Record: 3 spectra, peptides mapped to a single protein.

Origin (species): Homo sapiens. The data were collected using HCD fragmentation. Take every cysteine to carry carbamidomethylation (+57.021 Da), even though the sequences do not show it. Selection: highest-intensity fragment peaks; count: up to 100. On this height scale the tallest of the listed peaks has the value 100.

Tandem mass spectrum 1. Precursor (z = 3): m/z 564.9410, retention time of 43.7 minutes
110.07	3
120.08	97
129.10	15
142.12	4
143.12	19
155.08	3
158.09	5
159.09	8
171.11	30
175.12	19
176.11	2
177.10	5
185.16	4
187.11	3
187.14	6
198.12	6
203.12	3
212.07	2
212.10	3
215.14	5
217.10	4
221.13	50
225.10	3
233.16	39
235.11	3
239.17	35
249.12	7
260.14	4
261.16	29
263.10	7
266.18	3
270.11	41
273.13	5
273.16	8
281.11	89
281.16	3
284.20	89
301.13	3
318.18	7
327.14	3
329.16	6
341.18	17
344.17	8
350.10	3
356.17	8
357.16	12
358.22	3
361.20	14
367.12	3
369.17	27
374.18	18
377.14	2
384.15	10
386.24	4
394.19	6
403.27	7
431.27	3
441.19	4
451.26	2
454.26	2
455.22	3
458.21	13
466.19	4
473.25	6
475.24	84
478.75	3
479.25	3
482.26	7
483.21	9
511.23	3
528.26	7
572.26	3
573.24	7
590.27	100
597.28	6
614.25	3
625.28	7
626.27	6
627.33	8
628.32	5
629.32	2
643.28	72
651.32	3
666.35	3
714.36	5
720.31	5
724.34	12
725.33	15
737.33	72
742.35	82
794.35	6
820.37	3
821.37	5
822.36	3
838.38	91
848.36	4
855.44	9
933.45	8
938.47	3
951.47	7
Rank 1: KMNPGDVITFDNWR [0.99]
What each peak is: 175.12 is y1 +R, 361.20 is y2 +W, 475.24 is y3 +N, 590.27 is y4 +D, 737.33 is y5 +F, 369.17 is y5++, 838.38 is y6 +T, 951.47 is y7 +I, 260.14 is b2 +KM, 374.18 is b3 +N, 528.26 is b5 +PG, 643.28 is b6 +D, 742.35 is b7 +V, 855.44 is b8 +I, 478.75 is b9++ +T, 158.09 is y1-NH3, 344.17 is y2-NH3, 458.21 is y3-NH3, 573.24 is y4-NH3, 720.31 is y5-NH3, 820.37 is y6-H2O, 933.45 is y7-H2O, 651.32 is y11-H2O++, 356.17 is b3-H2O, 357.16 is b3-NH3, 511.23 is b5-NH3, 724.34 is b7-H2O, 725.33 is b7-NH3, 938.47 is b9-H2O, 714.36 is a7, 155.08 is PG internal, 187.14 is IT-CO internal, 212.10 is NP internal, 215.14 is IT internal, 221.13 is TF-CO internal, 235.11 is FD-CO internal, 249.12 is TF internal, 263.10 is FD internal, 270.11 is PGD internal, 273.13 is NW-CO internal, 301.13 is NW internal, 377.14 is FDN internal, 384.15 is NPGD internal, 482.26 is PGDVI internal, 120.08 is imm F, 159.09 is imm W

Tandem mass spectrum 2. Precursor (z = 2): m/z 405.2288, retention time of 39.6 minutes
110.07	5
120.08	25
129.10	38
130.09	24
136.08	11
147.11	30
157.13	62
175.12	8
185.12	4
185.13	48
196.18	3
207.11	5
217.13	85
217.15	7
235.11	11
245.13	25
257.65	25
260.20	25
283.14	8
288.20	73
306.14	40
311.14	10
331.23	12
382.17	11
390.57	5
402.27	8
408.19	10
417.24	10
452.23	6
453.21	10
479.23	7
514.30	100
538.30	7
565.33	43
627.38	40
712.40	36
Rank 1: PFYAALK [0.99]
What each peak is: 147.11 is y1 +K, 260.20 is y2 +L, 331.23 is y3 +A, 402.27 is y4 +A, 565.33 is y5 +Y, 712.40 is y6 +F, 245.13 is b2 +PF, 408.19 is b3 +Y, 479.23 is b4 +A, 129.10 is y1-H2O, 130.09 is y1-NH3, 217.13 is a2, 306.14 is YAA internal, 382.17 is FYA internal, 453.21 is FYAA internal, 120.08 is imm F, 136.08 is imm Y

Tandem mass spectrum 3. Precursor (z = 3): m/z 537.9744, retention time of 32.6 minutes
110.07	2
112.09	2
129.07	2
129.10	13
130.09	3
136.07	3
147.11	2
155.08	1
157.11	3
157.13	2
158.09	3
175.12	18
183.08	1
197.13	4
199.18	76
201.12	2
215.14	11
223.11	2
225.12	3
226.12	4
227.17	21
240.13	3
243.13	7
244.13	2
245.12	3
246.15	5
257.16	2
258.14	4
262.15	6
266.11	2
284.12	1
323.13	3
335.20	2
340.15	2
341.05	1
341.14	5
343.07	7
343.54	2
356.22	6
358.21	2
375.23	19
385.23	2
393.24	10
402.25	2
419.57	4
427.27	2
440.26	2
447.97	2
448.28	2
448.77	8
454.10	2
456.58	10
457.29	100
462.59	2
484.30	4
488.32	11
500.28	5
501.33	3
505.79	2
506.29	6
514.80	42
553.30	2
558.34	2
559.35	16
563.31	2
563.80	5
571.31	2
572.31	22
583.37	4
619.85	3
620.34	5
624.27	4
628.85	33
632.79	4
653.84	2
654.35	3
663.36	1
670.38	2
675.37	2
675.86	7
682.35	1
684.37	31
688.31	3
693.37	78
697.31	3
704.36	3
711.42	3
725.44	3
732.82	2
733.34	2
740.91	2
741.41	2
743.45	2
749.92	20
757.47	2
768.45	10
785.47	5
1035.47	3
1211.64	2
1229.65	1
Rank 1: IIELDDKGQVVRIN [0.90]
What each peak is: 785.47 is y7, 393.24 is y7++, 457.29 is y8++ +K, 514.80 is y9++ +D, 572.31 is y10++ +D, 628.85 is y11++ +L, 419.57 is y11+++, 693.37 is y12++ +E, 462.59 is y12+++, 749.92 is y13++ +I, 500.28 is y13+++, 227.17 is b2 +II, 356.22 is b3 +E, 484.30 is y4-NH3, 583.37 is y5-NH3, 711.42 is y6-NH3, 768.45 is y7-NH3, 448.77 is y8-NH3++, 505.79 is y9-H2O++, 506.29 is y9-NH3++, 563.31 is y10-H2O++, 563.80 is y10-NH3++, 619.85 is y11-H2O++, 620.34 is y11-NH3++, 684.37 is y12-H2O++, 740.91 is y13-H2O++, 741.41 is y13-NH3++, 675.37 is b12-NH3++, 199.18 is a2, 215.14 is IE-CO internal, 243.13 is IE internal, 244.13 is DK internal, 112.09 is imm R-NH3

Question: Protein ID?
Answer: Gamma-butyrobetaine dioxygenase (BBOX1, O75936).

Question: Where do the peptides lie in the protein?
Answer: IIELDDKGQVVRIN (277-290), PFYAALK (309-315), KMNPGDVITFDNWR (331-344).

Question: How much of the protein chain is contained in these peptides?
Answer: They account for 35 of the protein's 387 residues (9%).